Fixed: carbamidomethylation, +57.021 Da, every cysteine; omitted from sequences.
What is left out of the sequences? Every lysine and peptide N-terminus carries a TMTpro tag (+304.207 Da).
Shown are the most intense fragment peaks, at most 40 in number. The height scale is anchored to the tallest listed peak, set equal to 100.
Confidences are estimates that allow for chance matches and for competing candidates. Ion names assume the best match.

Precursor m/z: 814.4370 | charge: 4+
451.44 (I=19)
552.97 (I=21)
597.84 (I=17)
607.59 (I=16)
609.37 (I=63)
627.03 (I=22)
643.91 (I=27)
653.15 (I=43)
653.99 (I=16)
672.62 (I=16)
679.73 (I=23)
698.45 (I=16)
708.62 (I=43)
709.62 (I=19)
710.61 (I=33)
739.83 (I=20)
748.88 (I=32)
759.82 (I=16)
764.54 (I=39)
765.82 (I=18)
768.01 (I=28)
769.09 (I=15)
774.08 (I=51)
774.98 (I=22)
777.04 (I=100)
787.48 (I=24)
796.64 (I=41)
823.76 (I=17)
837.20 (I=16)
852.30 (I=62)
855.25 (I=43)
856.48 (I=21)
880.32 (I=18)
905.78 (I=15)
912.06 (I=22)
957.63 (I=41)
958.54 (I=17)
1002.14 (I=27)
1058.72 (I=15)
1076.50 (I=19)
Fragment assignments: 451.44 y1; 710.61 y4; 627.03 y10^2; 748.88 y13^2; 777.04 y14^2; 855.25 y16^2; 852.30 b13^2; 1002.14 b17^2; 1058.72 b18^2; 653.15 y3 or b9^2; 957.63 b16-18^2 or b6-18; 1076.50 y20^2 or a7
What it could be:
* QAEITQEISEIVGGTAALADATAGSDK (fairly confident)
PTMs: only the fixed ones
Molecular formula: C126[13C]14H234N32[15N]4O51
Precursor error: +0.4 ppm
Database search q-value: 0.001
Protein: ATP synthase gamma chain (atpG, A0A5P2BMB3)
Neutral mass: 3253.719 Da
Order not shown by the fragments: Q1-I11, V12-G13, T15-A17, A19-A23, G24-D26

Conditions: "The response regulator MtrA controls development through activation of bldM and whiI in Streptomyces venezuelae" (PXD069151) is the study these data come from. The sample was obtained from Streptomyces venezuelae. The study asks how the response regulator MtrA controls development in Streptomyces venezuelae, whose deletion mutant is bald on R2YE but sporulates on MYM agar. Wild-type and mtrA deletion strains were grown on MYM or R2YE (without glucose) agar and compared by TMT-multiplexed proteomics. Mycelium from 5-day agar colonies lysed (SDS, French press, boiling), methanol/chloroform precipitated, trypsin digested, TMT16plex (12 channels) labelled, pooled, high-pH reversed-phase fractionated, analysed on Orbitrap Eclipse with RTS. Recorded for this sample: strain: NRRL B-65442; material: mycelium from agar colonies; time: 5 days; mixed channels: wild type and mtrA deletion, each on MYM agar and R2YE agar; genome: NZ_CP018074.1. Proteolysis was carried out with trypsin. Precursors were fragmented using CID; instrument: Orbitrap Eclipse. Fragment m/z values are accurate only to about 0.5.